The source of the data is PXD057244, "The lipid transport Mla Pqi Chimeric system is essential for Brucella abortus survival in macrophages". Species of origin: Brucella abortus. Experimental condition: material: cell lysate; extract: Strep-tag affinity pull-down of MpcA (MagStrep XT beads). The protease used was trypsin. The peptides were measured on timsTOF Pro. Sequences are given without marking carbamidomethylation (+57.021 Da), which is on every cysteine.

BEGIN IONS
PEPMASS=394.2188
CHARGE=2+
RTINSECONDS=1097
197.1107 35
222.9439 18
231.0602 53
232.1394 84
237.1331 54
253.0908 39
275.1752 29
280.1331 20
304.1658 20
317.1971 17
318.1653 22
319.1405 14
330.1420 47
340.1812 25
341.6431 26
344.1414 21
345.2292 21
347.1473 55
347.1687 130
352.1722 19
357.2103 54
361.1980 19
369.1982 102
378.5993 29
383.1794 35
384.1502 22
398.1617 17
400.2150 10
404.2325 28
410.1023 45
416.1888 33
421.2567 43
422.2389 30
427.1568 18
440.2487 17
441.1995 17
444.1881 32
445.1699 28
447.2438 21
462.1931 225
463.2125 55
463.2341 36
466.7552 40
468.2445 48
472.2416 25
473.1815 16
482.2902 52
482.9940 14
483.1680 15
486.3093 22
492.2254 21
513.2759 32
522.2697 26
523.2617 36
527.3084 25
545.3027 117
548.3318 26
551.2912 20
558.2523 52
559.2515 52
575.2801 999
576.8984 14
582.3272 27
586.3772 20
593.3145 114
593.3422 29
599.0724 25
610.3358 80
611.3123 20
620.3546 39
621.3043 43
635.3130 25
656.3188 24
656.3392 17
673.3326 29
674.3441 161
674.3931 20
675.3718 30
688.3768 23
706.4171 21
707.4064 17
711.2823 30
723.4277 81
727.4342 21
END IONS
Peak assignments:
232.1394  y2 +GR
347.1687  y3 +D
462.1931  y4 +D
575.2801  y5 +L
674.3441  y6 +V
330.1420  y3-NH3
444.1881  y4-H2O
445.1699  y4-NH3
558.2523  y5-NH3
656.3392  y6-H2O
231.0602  DD internal
344.1414  LDD internal
Assignment: LVLDDGR
Confidence: 0.99
Modifications: none
Elemental formula: C33H58N10O12
Calculated monoisotopic mass: 786.4236 Da
Explained intensity: 44%
Species: Brucella abortus
Order not shown by the fragments: G6-R7